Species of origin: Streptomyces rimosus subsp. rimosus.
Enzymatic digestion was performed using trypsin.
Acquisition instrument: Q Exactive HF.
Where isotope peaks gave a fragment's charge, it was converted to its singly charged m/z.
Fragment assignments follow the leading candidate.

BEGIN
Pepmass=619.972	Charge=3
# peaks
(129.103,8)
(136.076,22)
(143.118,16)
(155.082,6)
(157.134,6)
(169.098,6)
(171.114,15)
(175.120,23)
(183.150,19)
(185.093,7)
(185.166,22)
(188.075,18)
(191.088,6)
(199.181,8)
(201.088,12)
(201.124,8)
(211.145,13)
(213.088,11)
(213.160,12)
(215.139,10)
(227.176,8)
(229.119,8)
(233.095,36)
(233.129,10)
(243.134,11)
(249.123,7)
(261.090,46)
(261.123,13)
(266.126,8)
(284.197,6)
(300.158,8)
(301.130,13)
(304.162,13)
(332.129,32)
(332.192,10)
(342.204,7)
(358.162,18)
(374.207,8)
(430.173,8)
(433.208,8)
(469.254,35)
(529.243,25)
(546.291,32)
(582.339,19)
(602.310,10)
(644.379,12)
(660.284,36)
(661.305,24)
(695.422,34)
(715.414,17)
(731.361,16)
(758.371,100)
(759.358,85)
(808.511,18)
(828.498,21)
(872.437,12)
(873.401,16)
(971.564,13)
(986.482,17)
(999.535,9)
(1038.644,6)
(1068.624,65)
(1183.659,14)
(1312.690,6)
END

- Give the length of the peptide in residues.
  A total of 15 residues.

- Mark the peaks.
    136.076 imm(Y)
  175.120 y1+
  301.130 b2+
  304.162 y2+
  342.204 internal-ILD
  358.162 internal-DLE
  430.173 b3+
  433.208 y3+
  529.243 b4+
  546.291 y4+
  660.284 b5+
  731.361 a6+
  758.371 y6+
  759.358 b6+
  872.437 b7+
  873.401 y7+
  986.482 y8+

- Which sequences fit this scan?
  HYEVMVILDPDLEER
Reliability: high
Other possibilities: -